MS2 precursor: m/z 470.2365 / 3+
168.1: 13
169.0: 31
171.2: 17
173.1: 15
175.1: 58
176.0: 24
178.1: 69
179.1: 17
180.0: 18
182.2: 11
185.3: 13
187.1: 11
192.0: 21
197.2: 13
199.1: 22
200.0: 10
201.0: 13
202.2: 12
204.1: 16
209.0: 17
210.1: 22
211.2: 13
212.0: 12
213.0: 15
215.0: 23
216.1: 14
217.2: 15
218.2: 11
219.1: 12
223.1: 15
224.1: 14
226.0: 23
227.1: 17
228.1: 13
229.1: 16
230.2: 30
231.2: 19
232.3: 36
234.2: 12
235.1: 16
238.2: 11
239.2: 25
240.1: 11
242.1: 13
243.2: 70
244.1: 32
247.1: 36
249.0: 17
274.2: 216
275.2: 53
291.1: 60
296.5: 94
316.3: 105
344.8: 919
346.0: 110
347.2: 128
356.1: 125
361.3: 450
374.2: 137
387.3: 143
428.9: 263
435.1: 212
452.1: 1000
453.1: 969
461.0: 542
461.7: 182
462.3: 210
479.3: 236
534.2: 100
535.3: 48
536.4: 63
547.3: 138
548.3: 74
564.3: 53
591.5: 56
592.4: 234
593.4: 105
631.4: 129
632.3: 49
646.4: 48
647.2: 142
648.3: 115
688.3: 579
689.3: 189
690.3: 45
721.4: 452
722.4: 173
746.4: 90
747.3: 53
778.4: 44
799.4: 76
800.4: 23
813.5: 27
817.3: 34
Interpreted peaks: y3 (462.3) | y5 (688.3) | y5^2+ (344.8) | y6 (817.3) | y10^2+ (647.2) | b4 (479.3) | b5 (592.4) | b6 (721.4) | b6^2+ (361.3) | y6-H2O (799.4) | b5^2+ or y4^2+ (296.5) | b5 isotope (593.4) | y5 isotope (689.3) | b6 isotope (722.4)
Assignment: DHLIIEPEEE[Carbamidomethyl]K - 30% or DHLIIEPEE[Carbamidomethyl]EK - 25% or DHLIIEPE[Carbamidomethyl]EEK - 15%
Same sequence; the site is what is uncertain.
Measured neutral mass: 1407.688 Da

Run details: Taxon: Saccharomyces cerevisiae. Recorded for this sample: material: Snf2-GFP affinity purification; extract: GFP nanobody pull-down, in-gel trypsin digest. Proteins were cut into peptides with trypsin. The mass spectrometer used for acquisition was Orbitrap Fusion. Fragment m/z values are accurate only to about 0.5.